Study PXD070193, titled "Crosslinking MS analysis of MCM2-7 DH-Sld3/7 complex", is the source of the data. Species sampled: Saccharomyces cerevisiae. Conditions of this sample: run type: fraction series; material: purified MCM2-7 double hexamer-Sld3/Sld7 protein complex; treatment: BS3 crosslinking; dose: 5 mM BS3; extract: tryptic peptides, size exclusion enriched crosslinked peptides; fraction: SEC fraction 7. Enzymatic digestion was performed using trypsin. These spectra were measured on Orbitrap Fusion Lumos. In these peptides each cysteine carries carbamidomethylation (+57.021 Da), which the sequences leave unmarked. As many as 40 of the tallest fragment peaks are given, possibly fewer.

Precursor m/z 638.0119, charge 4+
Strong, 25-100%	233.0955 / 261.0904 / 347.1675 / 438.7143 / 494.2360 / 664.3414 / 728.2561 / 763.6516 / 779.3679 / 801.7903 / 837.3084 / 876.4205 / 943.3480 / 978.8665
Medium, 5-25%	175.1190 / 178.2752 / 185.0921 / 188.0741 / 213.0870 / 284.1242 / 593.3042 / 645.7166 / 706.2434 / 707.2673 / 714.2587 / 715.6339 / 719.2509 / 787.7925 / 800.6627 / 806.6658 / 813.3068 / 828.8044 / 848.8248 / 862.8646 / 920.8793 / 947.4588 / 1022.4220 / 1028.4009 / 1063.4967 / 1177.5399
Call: MEGSTGFDGDATTFFAPDAVFGDR + a calcium ion in place of two protons (+37.947 Da) (site open) - 0.40
Measured neutral mass: 2548.018 Da
Fragment ions: 175.12 (y1), 185.09 (PD-CO internal), 213.09 (PD internal), 233.10 (a2), 261.09 (b2), 284.12 (APD internal), 347.17 (y3), 438.71 (y8++), 494.24 (y4), 593.30 (y5), 664.34 (y6), 779.37 (y7), 862.86 (y16++), 876.42 (y8), 947.46 (y9), 1022.42 (y19++)